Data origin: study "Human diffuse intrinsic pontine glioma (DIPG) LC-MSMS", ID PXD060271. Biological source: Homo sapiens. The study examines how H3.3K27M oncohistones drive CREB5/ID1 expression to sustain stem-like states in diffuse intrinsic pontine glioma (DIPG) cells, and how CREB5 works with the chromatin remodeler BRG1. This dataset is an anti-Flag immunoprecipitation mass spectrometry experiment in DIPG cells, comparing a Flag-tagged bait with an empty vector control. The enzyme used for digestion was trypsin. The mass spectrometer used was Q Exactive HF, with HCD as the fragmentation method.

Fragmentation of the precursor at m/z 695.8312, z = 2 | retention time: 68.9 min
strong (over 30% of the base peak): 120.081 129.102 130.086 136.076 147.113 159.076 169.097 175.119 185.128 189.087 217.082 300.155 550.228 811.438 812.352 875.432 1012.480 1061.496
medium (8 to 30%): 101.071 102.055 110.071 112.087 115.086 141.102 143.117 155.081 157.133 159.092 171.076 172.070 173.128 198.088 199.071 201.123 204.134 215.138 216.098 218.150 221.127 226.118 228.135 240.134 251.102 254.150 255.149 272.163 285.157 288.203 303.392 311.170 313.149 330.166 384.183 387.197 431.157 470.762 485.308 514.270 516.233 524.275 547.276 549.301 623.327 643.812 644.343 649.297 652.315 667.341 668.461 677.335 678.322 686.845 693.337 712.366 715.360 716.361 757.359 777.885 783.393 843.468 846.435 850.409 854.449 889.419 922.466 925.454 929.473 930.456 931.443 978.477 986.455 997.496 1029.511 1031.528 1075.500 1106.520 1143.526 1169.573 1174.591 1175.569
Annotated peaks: 147.113: y1 +K, 218.150: y2 +A, 549.301: y5 +AM[Oxidation]L, 712.366: y6 +Y, 875.432: y7 +Y, 1061.496: y8 +E[Carbamidomethyl], 1174.591: y9 +I, 652.315: y10^2 +E, 217.082: b2 +SE, 330.166: b3 +I, 516.233: b4 +E[Carbamidomethyl], 129.102: y1-H2O, 130.086: y1-NH3, 201.123: y2-NH3, 485.308: y5-CH4SO, 811.438: y7-CH4SO, 997.496: y8-CH4SO, 199.071: b2-H2O, 189.087: a2, 102.055: immonium E, 136.076: immonium Y
Peptide call: SEIE[Carbamidomethyl]YYAM[Oxidation]LAK (0.90)
Mods: carbamidomethylation on E4 and oxidation on M8 | Formula: C62H95N13O21S | Matched intensity: 35% | Backbone bonds with an ion: 8 of 10 | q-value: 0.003 | Protein match: Large ribosomal subunit protein eL30 (RPL30, P62888) | Protein positions: 58-68 | Measured neutral mass: 1389.648 Da